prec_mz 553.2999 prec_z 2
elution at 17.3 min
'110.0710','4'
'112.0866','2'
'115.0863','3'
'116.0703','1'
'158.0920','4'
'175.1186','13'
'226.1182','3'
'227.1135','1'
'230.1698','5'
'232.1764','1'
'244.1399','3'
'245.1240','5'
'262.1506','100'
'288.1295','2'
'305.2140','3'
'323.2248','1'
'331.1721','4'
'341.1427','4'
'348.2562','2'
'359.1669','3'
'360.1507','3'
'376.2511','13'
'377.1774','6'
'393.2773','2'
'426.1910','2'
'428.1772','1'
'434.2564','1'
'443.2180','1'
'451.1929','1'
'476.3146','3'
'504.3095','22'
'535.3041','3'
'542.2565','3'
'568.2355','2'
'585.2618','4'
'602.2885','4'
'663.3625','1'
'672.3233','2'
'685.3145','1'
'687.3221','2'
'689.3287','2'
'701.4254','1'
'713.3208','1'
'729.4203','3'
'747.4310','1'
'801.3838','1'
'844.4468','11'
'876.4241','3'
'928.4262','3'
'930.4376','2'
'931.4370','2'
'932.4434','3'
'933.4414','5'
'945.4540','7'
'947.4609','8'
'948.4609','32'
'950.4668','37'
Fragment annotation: 175.1186 -> y1, 262.1506 -> y2, 377.1774 -> y3, 602.2885 -> y5, 376.2511 -> b1, 504.3095 -> b2, 729.4203 -> b4, 844.4468 -> b5, 158.0920 -> y1-NH3, 244.1399 -> y2-H2O, 245.1240 -> y2-NH3, 359.1669 -> y3-H2O, 360.1507 -> y3-NH3, 585.2618 -> y5-NH3, 713.3208 -> y6-NH3, 348.2562 -> a1, 476.3146 -> a2, 701.4254 -> a4, 226.1182 -> internal QP, 341.1427 -> internal PQD, 428.1772 -> internal PQDS, 112.0866 -> imm(R-NH3), 305.2140 -> tag ion
Top hit: (+304.21)-AQPQDSR (very high)
Mods: a TMTpro tag on the N-terminus | Calculated monoisotopic mass: 1104.5848 Da | Mass error: +0.4 ppm | Explained intensity: 59% | Protein: Splicing factor 3B subunit 2 (Sf3b2, Q3UJB0) | Protein's organism: Mus musculus | Measured neutral mass: 1104.585 Da | Order not fixed by the main ion series: P3-Q4

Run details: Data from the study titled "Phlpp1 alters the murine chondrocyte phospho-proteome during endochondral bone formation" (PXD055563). organism=Mus musculus. Experimental condition: material: chondrocytes; extract: total protein (unenriched); fraction: 02. Proteins were subjected to digestion with trypsin. The mass spectrometer used for acquisition was Orbitrap Fusion Lumos.